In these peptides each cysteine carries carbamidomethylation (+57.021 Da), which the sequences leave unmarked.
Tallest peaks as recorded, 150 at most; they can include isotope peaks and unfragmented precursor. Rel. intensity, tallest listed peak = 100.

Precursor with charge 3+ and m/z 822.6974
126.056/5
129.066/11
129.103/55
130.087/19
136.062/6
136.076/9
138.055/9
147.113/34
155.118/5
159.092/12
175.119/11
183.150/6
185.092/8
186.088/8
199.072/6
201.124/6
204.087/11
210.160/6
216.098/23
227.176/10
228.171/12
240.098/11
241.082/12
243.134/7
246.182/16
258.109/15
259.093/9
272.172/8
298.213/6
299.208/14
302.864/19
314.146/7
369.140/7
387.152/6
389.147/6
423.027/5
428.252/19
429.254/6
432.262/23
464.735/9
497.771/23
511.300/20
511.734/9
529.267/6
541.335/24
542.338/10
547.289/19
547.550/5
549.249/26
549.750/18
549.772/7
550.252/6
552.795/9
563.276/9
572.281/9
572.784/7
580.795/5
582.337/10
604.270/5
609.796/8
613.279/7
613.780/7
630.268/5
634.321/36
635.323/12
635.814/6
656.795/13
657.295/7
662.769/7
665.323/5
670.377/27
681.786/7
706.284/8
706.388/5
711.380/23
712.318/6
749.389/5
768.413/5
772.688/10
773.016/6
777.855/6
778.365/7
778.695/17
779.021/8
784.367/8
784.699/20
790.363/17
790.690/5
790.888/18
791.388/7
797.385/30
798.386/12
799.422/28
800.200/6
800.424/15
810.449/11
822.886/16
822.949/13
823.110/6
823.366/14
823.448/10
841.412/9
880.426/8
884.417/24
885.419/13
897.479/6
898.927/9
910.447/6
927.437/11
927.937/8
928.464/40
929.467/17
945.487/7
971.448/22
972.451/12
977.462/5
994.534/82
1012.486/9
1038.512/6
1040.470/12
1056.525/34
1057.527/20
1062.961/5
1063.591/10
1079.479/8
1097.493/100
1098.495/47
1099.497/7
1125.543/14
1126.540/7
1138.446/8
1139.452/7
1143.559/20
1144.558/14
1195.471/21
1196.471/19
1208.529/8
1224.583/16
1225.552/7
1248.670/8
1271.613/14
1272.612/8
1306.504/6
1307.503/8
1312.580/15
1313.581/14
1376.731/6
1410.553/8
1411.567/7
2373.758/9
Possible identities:
* KVAELEEEQSQGS[+79.9663]SSYSDWVK, 95%
Elemental formula: C102H157N26O43P | Calculated monoisotopic mass: 2465.0635 Da | Share of listed intensity explained: 62% | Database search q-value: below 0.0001 | Taxon: Homo sapiens | Neutral mass: 2465.070 Da
What each peak is: 1097.493 is y10-H3PO4+, 129.103 is y1-H2O+, 1098.495 is y10-H3PO4+ iso1, 928.464 is b8+, 634.321 is y5+, 1056.525 is b9+, 147.113 is y1+, 797.385 is y6+, 799.422 is b7+, 670.377 is b6+, 549.249 is y10-H3PO4++, 884.417 is y7+, 541.335 is b5+, 432.262 is y3+, 216.098 is internal QS, 971.448 is y8+, 1195.471 is y10+, 1057.527 is b9+ iso1, 1143.559 is b10+, 428.252 is b4+, 547.289 is y4+, 130.087 is y1-NH3+, 1196.471 is y10+ iso1, 549.750 is y10-H3PO4++ iso1, 929.467 is b8+ iso1, 246.182 is y2+, 800.424 is b7+ iso1, 258.109 is internal EQ, 1312.580 is y12-H3PO4+, 1125.543 is b10-H2O+, 1313.581 is y12-H3PO4+ iso1, 299.208 is b3+, 1271.613 is b11+, 1144.558 is b10+ iso1, 656.795 is y12-H3PO4++, 885.419 is y7+ iso1, 635.323 is y5+ iso1, 241.082 is internal EE-H2O, 159.092 is Imm-W, 1040.470 is y9-H3PO4+, 798.386 is y6+ iso1, 228.171 is b2+, 972.451 is y8+ iso1, 240.098 is internal EQ-H2O, 542.338 is b5+ iso1, 259.093 is internal EE, 572.281 is b10++, 563.276 is b10-H2O++, 464.735 is b8++, 136.076 is Imm-Y, 1138.446 is y9+, 1272.612 is b11+ iso1, 186.088 is internal QG, 1307.503 is y11-NH3+ iso1, 1410.553 is y12+, 613.279 is y11-H3PO4++, 1099.497 is y10-H3PO4+ iso2, 613.780 is y11-H3PO4++ iso1, 1225.552 is y11-H3PO4+, 572.784 is b10++ iso1, 1411.567 is y12+ iso1, 369.140 is internal EEQ-H2O, 243.134 is internal EL, 1139.452 is y9+ iso1, 657.295 is y12-H3PO4++ iso1, 1126.540 is b10-H2O+ iso1, 910.447 is b8-H2O+, 389.147 is internal SDW, 550.252 is y10-H3PO4++ iso2, 1306.504 is y11-NH3+, 387.152 is internal EEQ, 429.254 is b4+ iso1, 210.160 is b2-H2O+, 1038.512 is b9-H2O+

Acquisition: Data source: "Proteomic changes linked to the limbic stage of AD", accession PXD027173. The sample derives from Homo sapiens. Sample details: material: brain tissue, entorhinal cortex; clinical group: Alzheimer's disease (Braak stage III-IV); extract: Fe(III)-IMAC phosphopeptide enrichment. The sample was digested using trypsin. The instrument was Q Exactive HF, and the fragmentation method was HCD.